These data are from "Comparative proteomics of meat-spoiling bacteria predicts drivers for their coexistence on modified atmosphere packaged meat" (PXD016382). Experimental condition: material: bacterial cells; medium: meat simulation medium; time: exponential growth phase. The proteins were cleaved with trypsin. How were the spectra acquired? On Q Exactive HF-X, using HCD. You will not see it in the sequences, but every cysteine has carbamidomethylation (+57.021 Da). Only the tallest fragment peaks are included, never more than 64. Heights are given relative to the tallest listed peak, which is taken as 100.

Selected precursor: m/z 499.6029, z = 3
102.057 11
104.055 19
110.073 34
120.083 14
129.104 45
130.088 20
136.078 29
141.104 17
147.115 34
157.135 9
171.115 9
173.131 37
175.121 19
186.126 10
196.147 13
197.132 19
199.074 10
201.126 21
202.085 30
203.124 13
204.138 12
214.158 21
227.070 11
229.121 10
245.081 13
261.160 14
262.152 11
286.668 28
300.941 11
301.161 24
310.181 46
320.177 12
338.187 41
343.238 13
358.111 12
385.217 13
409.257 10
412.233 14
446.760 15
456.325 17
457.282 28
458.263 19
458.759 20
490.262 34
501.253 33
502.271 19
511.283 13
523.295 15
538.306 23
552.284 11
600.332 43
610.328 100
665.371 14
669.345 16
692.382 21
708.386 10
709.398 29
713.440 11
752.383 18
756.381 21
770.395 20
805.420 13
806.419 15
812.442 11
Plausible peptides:
1) SIHYVSTVSNVYK: 99%
PTMs: none
Molecular formula: C68H105N17O21
Calculated mass: 1495.7671 Da
Precursor mass error: +13.2 ppm
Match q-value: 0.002
Source protein: Collagenase-like protease (yrrO, A0A1D2LTC6)
Location: 260-272
Species: Brochothrix thermosphacta
Stretches of unproven order: S1-I2, V5-T7, N10-V11
Fragment annotation: {"y5": 610.328, "y2": 310.181, "y1-H2O": 129.104, "b3": 338.187, "a2": 173.131, "Imm-H": 110.073, "y1": 147.115, "y9-NH3(2+)": 490.262, "b4": 501.253, "internal-SN": 202.085, "Imm-Y": 136.078, "y6": 709.398, "b2": 201.126, "b7-H2O": 770.395, "y1-NH3": 130.088, "b6-H2O": 669.345, "y4": 523.295, "b3-H2O": 320.177, "y4(2+)": 262.152}